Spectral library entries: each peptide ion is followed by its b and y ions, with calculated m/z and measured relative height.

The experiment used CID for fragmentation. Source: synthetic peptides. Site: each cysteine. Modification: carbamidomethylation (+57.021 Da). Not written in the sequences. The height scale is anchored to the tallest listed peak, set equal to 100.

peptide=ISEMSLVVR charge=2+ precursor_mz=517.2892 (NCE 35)
175.119 10 y1
201.123 24 b2
243.674 2 y4++
274.187 31 y2
330.166 15 b3
352.710 1 y6++
373.256 35 y3
417.231 12 y7++
460.747 14 y8++
461.206 26 b4
486.340 40 y4
548.238 6 b5
573.372 69 y5
661.323 13 b6
704.412 57 y6
760.391 13 b7
833.455 100 y7
859.459 11 b8
920.487 45 y8

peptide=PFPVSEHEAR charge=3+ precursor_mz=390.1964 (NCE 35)
245.128 14 b2
246.156 4 y2
256.632 2 y4++
375.199 2 y3
414.204 2 y7++
462.730 100 y8++
536.265 5 y9++
728.332 3 y6

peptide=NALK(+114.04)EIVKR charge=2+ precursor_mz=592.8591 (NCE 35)
175.119 8 y1
186.087 3 b2
258.187 1 y4++
271.158 4 b4++
299.171 14 b3
303.214 16 y2
335.680 2 b5++
392.222 1 b6++
402.282 21 y3
443.777 22 y6++
500.319 80 y7++
505.803 7 b8++
515.366 24 y4
535.838 100 y8++
541.309 25 b4
644.409 44 y5
670.352 7 b5
783.436 9 b6
882.504 15 b7
886.547 46 y6
999.631 12 y7
1010.599 6 b8

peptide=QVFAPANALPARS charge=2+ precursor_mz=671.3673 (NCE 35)
228.134 13 b2
262.151 1 y2
375.203 20 b3
430.241 79 y4
446.240 21 b4
448.751 8 y9++
484.270 3 y10++
543.293 14 b5
557.804 10 y11++
607.338 2 y12++
614.330 8 b6
618.846 36 b12++
728.373 6 b7
799.410 8 b8
896.495 100 y9
912.494 42 b9
967.532 22 y10
1009.547 2 b10
1080.584 2 b11
1114.600 46 y11

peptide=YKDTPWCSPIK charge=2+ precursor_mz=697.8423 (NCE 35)
292.166 20 b2
357.250 5 y3
407.193 16 b3
444.282 10 y4
508.240 21 b4
519.721 1 b8++
604.312 8 y5
605.293 4 b5
616.311 16 y10++
624.790 1 b10++
790.392 6 y6
791.372 5 b6
887.444 100 y7
951.403 6 b7
988.492 42 y8
1038.435 5 b8
1103.519 94 y9
1248.572 10 b10

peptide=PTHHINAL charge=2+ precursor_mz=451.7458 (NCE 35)
132.102 3 y1
199.108 5 b2
203.139 11 y2
293.658 2 b5++
317.182 9 y3
336.167 6 b3
350.680 34 b6++
386.198 100 b7++
403.219 3 y7++
430.266 8 y4
473.226 11 b4
567.325 10 y5
586.310 27 b5
700.353 14 b6
704.384 13 y6
771.390 14 b7
805.432 3 y7

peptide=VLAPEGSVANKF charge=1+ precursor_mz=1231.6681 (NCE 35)
381.250 2 b4
408.224 1 y3
479.261 3 y4
510.292 1 b5
567.314 3 b6
578.330 5 y5
654.346 7 b7
665.362 3 y6
722.383 20 y7
753.414 11 b8
824.451 11 b9
851.426 2 y8
938.494 11 b10
948.479 100 y9
1019.516 48 y10
1066.589 16 b11
1132.600 3 y11